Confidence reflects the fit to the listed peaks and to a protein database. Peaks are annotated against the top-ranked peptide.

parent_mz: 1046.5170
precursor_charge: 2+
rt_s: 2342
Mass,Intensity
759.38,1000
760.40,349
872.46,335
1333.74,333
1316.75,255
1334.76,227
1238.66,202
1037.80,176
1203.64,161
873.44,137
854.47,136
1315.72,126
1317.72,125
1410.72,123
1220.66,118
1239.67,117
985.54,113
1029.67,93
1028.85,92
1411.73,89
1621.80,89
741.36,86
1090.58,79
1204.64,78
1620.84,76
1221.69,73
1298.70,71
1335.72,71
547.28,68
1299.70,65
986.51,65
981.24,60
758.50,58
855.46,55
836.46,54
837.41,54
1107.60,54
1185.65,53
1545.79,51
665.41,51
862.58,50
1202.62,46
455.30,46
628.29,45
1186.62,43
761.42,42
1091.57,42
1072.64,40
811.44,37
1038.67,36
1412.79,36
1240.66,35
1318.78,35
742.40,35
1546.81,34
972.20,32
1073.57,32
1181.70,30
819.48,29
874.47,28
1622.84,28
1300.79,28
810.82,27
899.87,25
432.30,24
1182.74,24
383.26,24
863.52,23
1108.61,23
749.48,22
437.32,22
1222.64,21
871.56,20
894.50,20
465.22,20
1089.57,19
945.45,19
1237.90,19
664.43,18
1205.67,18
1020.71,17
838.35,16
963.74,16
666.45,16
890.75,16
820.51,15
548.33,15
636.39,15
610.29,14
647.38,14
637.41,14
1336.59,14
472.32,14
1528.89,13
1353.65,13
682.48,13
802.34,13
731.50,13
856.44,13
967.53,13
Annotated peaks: {"432.30": "y3 +HYL", "547.28": "y4 +N[Deamidated]", "759.38": "y6 +PD", "872.46": "y7 +L", "985.54": "y8 +L", "1181.70": "y10 +PV", "1238.66": "y11 +G", "1410.72": "y13 +GD", "1620.84": "y15 +PI", "854.47": "b8", "1107.60": "b11 +GPV", "1220.66": "b12 +L", "1333.74": "b13 +L", "1545.79": "b15 +PD", "741.36": "y6-H2O", "455.30": "b4-NH3", "665.41": "b6-NH3", "836.46": "b8-H2O", "894.50": "b9-NH3", "1089.57": "b11-H2O", "1090.58": "b11-NH3", "1202.62": "b12-H2O", "1203.64": "b12-NH3", "1315.72": "b13-H2O", "1316.75": "b13-NH3", "1037.80": "prec-H2O^2", "548.33": "y4 13C", "666.45": "b6-NH3 13C", "760.40": "y6 13C", "873.44": "y7 13C", "986.51": "y8 13C", "1091.57": "b11-NH3 13C", "1108.61": "b11 13C", "1182.74": "y10 13C", "1204.64": "b12-NH3 13C", "1239.67": "y11 13C", "1317.72": "b13-NH3 13C", "1334.76": "b13 13C", "1411.73": "y13 13C", "1546.81": "b15 13C", "1621.80": "y15 13C"}
Candidate: QQNTPIGDGPVLLPDN[Deamidated]HYL (95%)
Elemental formula: C93H142N24O31; Error: -3.7 ppm; Bonds covered: 9 of 18; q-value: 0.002; Taxon: Aequorea victoria; Measured neutral mass: 2091.019 Da; Order not shown by the fragments: Q1-T4, P5-I6, G7-D8, P10-V11, P14-D15, H17-L19

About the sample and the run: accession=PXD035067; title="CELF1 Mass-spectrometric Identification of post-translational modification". Derived from Homo sapiens. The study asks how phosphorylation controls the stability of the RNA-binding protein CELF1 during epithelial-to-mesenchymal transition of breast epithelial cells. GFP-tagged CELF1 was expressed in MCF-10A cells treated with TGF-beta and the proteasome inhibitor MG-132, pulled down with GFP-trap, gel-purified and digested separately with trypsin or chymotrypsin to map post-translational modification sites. Protease used: chymotrypsin. Measured on Orbitrap Fusion Lumos (CID). Fragment tolerance: 0.5 m/z.